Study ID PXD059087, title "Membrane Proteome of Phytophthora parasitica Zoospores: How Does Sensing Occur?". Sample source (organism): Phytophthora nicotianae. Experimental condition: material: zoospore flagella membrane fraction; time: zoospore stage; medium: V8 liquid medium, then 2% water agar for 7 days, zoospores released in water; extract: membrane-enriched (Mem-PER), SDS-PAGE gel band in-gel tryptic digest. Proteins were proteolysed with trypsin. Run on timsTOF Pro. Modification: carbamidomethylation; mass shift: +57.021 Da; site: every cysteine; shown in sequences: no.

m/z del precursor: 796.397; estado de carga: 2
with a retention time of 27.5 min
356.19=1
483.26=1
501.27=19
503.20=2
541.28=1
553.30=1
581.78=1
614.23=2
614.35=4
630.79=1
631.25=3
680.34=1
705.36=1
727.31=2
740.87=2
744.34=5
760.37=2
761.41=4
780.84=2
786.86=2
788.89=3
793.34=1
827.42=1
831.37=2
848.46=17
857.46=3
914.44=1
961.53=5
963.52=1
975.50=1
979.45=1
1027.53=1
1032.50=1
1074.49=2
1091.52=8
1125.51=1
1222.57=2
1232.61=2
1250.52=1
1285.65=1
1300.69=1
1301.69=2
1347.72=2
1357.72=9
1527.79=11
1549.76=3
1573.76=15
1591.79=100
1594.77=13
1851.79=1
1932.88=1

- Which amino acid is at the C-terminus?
  K, that is, lysine.

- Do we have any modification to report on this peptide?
  Yes. To be listed: oxidation on M1.

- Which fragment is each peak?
  NQI internal (356.19); y5-18 (483.26); y5 (501.27); b5 (503.20); b6-17 (614.23); y6 (614.35); b6 (631.25); b7-64 (680.34); b7-17 (727.31); b7 (744.34); y7 (761.41); b8 (831.37); y8 (848.46); b9-64 (914.44); y9 (961.53); b10-64 (1027.53); b10-17 (1074.49); b10 (1091.52); y12 (1300.69); y12 13C (1301.69); y13 (1357.72); p (1591.79)

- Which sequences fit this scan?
  M[Oxidation]SGPNQISFIPEAGK (99%)

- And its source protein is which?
  Malate synthase (AM587_10013195, A0A0W8AY68), residues 384 to 398 (not unique: other genes encoding it, 3).